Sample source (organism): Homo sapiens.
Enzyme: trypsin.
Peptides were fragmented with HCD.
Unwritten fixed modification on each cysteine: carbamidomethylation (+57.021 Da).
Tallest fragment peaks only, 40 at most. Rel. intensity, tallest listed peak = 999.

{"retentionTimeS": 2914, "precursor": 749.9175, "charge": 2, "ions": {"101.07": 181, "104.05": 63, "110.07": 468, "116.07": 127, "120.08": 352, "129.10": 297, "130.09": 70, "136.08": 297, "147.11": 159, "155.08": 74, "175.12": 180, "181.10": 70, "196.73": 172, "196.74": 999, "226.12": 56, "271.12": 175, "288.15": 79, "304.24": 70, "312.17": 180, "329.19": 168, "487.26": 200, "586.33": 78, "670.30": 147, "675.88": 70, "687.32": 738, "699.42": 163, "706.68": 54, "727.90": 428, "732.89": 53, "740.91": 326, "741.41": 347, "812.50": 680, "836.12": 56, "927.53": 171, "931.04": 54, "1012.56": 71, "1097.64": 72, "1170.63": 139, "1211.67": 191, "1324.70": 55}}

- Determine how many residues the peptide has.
  Peptide length = 14 residues.

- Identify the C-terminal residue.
  Residue: arginine (R).

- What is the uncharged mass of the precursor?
  It comes to 1497.820 Da, via (m/z − 1.00728) × 2.

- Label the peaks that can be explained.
  - 175.12: y1
- 329.19: y3
- 487.26: y5
- 586.33: y6
- 699.42: y7
- 812.50: y8
- 927.53: y9
- 1097.64: y11
- 1211.67: y12
- 288.15: b2
- 687.32: b6
- 1012.56: b9
- 1170.63: b11
- 1324.70: b13
- 312.17: y3-NH3
- 675.88: y13-NH3++
- 271.12: b2-NH3
- 670.30: b6-NH3
- 740.91: prec-H2O++
- 741.41: prec-NH3++
- 155.08: int PG
- 104.05: Imm-M

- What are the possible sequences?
  1. MRNGIDILVGTPGR	99%